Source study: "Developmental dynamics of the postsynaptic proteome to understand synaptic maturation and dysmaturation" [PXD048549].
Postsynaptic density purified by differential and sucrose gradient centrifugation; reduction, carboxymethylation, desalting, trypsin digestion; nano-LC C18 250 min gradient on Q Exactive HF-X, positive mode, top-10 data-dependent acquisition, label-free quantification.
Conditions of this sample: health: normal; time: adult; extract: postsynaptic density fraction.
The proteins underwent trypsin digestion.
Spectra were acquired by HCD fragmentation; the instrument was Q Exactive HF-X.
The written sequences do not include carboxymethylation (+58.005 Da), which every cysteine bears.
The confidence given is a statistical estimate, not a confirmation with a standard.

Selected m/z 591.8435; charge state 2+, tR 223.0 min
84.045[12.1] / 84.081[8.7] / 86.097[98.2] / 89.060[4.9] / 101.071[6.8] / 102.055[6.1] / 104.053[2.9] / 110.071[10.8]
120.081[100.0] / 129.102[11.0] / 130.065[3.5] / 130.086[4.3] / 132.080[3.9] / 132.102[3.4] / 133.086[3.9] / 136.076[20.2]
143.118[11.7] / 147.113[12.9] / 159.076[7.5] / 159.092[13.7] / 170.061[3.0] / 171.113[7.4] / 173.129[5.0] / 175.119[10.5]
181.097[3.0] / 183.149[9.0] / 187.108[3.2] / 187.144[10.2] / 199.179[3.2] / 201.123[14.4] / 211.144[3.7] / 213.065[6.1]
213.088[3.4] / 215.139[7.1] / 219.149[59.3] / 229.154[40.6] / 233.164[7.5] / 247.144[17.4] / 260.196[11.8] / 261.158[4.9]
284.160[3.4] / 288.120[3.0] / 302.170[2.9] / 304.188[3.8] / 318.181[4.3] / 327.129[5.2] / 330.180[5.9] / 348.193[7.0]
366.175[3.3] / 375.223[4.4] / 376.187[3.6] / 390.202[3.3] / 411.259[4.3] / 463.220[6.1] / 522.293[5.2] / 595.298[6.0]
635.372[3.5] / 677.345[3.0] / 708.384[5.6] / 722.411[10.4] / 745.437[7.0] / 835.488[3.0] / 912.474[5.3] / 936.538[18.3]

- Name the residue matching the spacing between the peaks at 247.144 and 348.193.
  Peak-to-peak difference 101.049; matches threonine (T), residue mass 101.048.

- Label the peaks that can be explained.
  y1 = 147.11; y2 = 260.20; y3 = 375.22; y4 = 522.29; y5 = 635.37; y6 = 722.41; y7 = 835.49; y8 = 936.54; b2 = 247.14; b3 = 348.19; y1-H2O = 129.10; y1-NH3 = 130.09; b3-H2O = 330.18; a2 = 219.15; int(VT-CO) = 173.13; int(TL-CO) = 187.14; int(VT) = 201.12; int(TL) = 215.14; int(LF-CO) = 233.16; int(LF) = 261.16; int(TLS-H2O) = 284.16; int(TLS) = 302.17; int(LFD) = 376.19; int(SLFD) = 463.22; imm K-NH3 = 84.08; imm L/I = 86.10; imm F = 120.08

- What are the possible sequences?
  FVTLSLFDIK [confident]